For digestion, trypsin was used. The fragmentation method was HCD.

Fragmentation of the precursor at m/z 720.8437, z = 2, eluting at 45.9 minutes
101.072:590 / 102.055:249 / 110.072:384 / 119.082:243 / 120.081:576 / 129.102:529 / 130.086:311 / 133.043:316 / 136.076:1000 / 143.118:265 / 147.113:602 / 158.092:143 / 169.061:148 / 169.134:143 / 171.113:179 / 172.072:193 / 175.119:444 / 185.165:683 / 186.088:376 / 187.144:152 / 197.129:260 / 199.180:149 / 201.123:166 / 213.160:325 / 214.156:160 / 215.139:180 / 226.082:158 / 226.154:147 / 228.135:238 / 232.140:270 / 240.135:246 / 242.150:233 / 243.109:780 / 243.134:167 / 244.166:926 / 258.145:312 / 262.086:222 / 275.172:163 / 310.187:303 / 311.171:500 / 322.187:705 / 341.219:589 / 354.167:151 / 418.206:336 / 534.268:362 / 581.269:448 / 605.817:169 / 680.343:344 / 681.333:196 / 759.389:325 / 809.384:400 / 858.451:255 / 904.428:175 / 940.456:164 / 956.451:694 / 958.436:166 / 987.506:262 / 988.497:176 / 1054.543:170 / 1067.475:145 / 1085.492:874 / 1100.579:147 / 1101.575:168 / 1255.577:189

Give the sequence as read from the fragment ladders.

Since the precursor at m/z 720.8437 has charge 2+, its neutral mass is 1439.673 Da.

y series, reading in from the C-terminus, initial value water plus a proton (19.018):
y1 175.119: +156.101 = R
y2 232.140: +57.021 = G
y 418.206: +186.066 = maybe W, or A + D, or E + G; order not shown
y 581.269: +163.063 = Y
y 680.343: +99.074 = V
y 809.384: +129.041 = E
y 956.451: +147.067 = F
y 1085.492: +129.041 = E
Subtract the last y ion from the whole peptide (MH+): 355.19 = a stretch that the mass alone does not identify

Reading from the N-terminal end, the b series starts at a proton (1.007):
b2 186.088: +185.081 = maybe A + N, or G + Q; order not shown
b3 243.109: +57.021 = G

Across the two ladders, b 243.109 to the complement of y 1085.492: 113.09 = L/I

Together the steps give {185.081}GLEFEVY{186.066}GR, with each open stretch written as its mass. Mass does not tell L from I, so L stands for either.

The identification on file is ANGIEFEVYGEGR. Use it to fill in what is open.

AN weighs 185.080, for the gap of 185.081.
GE weighs 186.064, for the gap of 186.066.
The whole peptide comes to 1439.668 Da, against 1439.673 measured.

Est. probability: 99%
Fragment matches: 102.055 (imm(E)), 120.081 (imm(F)), 136.076 (imm(Y)), 158.092 (a2), 169.061 (b2-NH3), 175.119 (y1), 186.088 (b2), 226.082 (b3-NH3), 232.140 (y2), 243.109 (b3), 418.206 (y4), 581.269 (y5), 680.343 (y6), 809.384 (y7), 956.451 (y8), 1067.475 (y9-H2O), 1085.492 (y9), 1255.577 (y11)